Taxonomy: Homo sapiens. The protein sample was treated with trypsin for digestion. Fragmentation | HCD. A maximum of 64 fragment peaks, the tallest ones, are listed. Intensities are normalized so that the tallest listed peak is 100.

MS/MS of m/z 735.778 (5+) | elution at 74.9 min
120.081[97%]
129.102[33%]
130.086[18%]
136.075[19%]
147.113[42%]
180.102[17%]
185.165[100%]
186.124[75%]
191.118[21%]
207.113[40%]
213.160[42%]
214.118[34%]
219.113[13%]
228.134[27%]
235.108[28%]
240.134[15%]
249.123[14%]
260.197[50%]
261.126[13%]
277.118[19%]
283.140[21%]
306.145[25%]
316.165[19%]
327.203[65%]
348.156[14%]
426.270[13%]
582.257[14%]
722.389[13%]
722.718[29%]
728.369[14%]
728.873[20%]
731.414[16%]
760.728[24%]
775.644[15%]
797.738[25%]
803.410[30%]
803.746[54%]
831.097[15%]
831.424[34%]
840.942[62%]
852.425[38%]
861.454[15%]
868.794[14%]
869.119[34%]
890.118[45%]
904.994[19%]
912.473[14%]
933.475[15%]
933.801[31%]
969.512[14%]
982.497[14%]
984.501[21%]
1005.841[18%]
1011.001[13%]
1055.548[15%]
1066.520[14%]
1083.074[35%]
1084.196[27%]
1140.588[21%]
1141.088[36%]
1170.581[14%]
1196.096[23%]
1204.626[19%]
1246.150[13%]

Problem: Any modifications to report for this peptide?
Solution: Yes, this peptide has oxidation on M11 and carbamidomethylation on C29.

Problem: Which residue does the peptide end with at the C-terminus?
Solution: The residue is lysine (K).

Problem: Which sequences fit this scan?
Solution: {"VLNVSFAFELM(ox)QDGGLEKPKPRPEDIVNC(cam)DLK": "confident, 99%"}

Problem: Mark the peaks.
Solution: y1 = 147.113, y2 = 260.197, y7 = 861.454, y12++ = 728.369, y14++ = 840.942, y15++ = 904.994, y16++ = 969.512, y19++ = 1083.074, y19+++ = 722.389, y20++ = 1140.588, y20+++ = 760.728, y21++ = 1204.626, y21+++ = 803.410, y22+++ = 852.425, y23+++ = 890.118, y26+++ = 1005.841, b2 = 213.160, b3 = 327.203, b4 = 426.270, b7 = 731.414, y1-H2O = 129.102, y1-NH3 = 130.086, y21-NH3++ = 1196.096, a2 = 185.165, internal NV-CO = 186.124, internal FA-CO = 191.118, internal SF-CO = 207.113, internal NV = 214.118, internal FA = 219.113, internal LN = 228.134, internal SF = 235.108, internal FE-CO = 249.123, internal LM(ox) = 261.126, internal FE = 277.118, internal SFA = 306.145, internal AFE = 348.156, imm. F = 120.081, y19+++ isotope = 722.718, y12++ isotope = 728.873, y21+++ isotope = 803.746, y20++ isotope = 1141.088

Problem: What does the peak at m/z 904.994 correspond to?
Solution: Assignment for m/z 904.994: y15++, i.e. the last 15 residues (KPKPRPEDIVNCDLK), charge 2+.